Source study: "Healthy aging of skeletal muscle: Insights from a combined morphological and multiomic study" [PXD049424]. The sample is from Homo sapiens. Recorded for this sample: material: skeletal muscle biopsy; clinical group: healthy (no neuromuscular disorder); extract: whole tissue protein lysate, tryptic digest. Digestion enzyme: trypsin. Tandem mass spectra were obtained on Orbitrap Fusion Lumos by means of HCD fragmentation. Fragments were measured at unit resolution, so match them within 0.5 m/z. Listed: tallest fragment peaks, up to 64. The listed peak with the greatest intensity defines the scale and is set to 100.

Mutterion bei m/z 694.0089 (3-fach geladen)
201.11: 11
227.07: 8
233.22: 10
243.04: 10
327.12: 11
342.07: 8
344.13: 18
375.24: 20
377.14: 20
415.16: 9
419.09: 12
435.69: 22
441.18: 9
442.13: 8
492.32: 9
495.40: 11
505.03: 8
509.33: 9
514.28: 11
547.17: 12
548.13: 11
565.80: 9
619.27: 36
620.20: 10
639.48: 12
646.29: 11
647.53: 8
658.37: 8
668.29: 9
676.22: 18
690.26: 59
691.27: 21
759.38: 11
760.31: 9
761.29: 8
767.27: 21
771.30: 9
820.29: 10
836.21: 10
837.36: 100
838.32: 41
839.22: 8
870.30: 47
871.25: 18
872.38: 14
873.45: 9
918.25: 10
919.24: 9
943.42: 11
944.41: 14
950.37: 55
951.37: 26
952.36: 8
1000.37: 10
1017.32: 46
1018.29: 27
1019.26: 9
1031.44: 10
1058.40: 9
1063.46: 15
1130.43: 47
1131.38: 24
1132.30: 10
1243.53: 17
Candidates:
1) VPEDPTQCFLLFANQTEK - 99%
PTMs: none; Elemental formula: C93H142N22O30S; Precursor error: +3.2 ppm; Share of listed intensity explained: 61%; Backbone bonds with an ion: 9 of 17; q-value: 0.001; Residues whose order the peaks leave open: V1-D4, P5-Q7, N14-Q15, T16-K18
Fragment ions:
| m/z | ion |
|---|---|
| 377.14 | y3 |
| 619.27 | y5 |
| 690.26 | y6 |
| 837.36 | y7 |
| 419.09 | y7^2+ |
| 950.37 | y8 |
| 1063.46 | y9 |
| 441.18 | b4 |
| 767.27 | b7 |
| 870.30 | b8 |
| 1017.32 | b9 |
| 509.33 | b9^2+ |
| 1130.43 | b10 |
| 565.80 | b10^2+ |
| 1243.53 | b11 |
| 820.29 | y14^2+ or y7-NH3 |
| 620.20 | y5 M+1 |
| 691.27 | y6 M+1 |
| 838.32 | y7 M+1 |
| 871.25 | b8 M+1 |
| 951.37 | y8 M+1 |
| 1018.29 | b9 M+1 |
| 1131.38 | b10 M+1 |